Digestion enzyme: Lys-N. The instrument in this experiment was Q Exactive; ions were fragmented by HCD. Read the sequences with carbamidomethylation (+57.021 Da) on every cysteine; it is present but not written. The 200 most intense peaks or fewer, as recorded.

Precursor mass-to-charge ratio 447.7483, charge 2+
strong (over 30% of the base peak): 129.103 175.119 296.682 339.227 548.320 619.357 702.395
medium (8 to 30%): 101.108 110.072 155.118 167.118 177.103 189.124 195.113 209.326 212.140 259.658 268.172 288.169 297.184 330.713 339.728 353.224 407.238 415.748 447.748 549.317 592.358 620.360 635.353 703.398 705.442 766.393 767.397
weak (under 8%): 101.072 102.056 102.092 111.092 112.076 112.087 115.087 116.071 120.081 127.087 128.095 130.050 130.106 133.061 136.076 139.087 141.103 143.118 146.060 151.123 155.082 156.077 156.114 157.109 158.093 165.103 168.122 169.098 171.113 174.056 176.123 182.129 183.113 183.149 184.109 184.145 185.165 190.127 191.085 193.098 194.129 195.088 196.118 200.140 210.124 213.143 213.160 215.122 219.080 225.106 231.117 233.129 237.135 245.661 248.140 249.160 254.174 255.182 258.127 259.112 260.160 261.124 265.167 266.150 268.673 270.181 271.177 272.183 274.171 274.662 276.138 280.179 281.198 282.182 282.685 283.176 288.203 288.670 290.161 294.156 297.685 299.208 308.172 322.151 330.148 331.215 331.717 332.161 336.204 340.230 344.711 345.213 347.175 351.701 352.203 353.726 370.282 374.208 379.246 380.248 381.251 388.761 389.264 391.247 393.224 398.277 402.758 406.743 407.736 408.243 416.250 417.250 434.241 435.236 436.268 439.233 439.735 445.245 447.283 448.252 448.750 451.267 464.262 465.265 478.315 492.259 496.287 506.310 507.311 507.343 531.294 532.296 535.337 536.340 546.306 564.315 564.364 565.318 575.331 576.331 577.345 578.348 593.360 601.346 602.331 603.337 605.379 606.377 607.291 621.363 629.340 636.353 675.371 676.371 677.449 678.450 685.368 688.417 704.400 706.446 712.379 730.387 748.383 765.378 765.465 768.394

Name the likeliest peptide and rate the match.
KM(ox)APYIR (0.99)

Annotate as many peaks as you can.
101.108 -> a1, 112.087 -> immonium R-NH3, 136.076 -> immonium Y, 157.109 -> y1-H2O, 158.093 -> y1-NH3, 175.119 -> y1, 176.123 -> y1 isotope, 212.140 -> b2-CH4SO, 213.143 -> b2-CH4SO isotope, 248.140 -> a2, 258.127 -> b2-H2O, 259.112 -> b2-NH3, 266.150 -> y4-NH3++, 271.177 -> y2-NH3, 272.183 -> y2-NH3 isotope, 274.662 -> y4++, 276.138 -> b2, 283.176 -> b3-CH4SO, 288.203 -> y2, 330.148 -> b3-NH3, 332.161 -> int. APY, 347.175 -> b3, 374.208 -> int. PYI, 415.748 -> precursor-CH4SO++, 416.250 -> precursor-CH4SO++ isotope, 434.241 -> y3-NH3, 439.233 -> precursor-NH3++, 439.735 -> precursor-NH3++ isotope, 445.245 -> int. APYI, 447.748 -> precursor++, 448.252 -> precursor++ isotope, 448.750 -> precursor++ 2nd isotope, 451.267 -> y3, 531.294 -> y4-NH3, 532.296 -> y4-NH3 isotope, 548.320 -> y4, 602.331 -> y5-NH3, 603.337 -> y5-NH3 isotope, 607.291 -> b5, 619.357 -> y5, 620.360 -> y5 isotope, 621.363 -> y5 2nd isotope, 702.395 -> y6-CH4SO, 703.398 -> y6-CH4SO isotope, 704.400 -> y6-CH4SO 2nd isotope, 766.393 -> y6, 767.397 -> y6 isotope, 768.394 -> y6 2nd isotope

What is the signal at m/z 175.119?
What appears at m/z 175.119 is y1, namely the last residue (R), charge 1+.

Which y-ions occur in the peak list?
y1, y2, y3, y4, y5 and y6.

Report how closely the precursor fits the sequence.
Referenced to the computed m/z of 447.7469, the error is +3.1 ppm.

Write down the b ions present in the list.
b2, b3 and b5.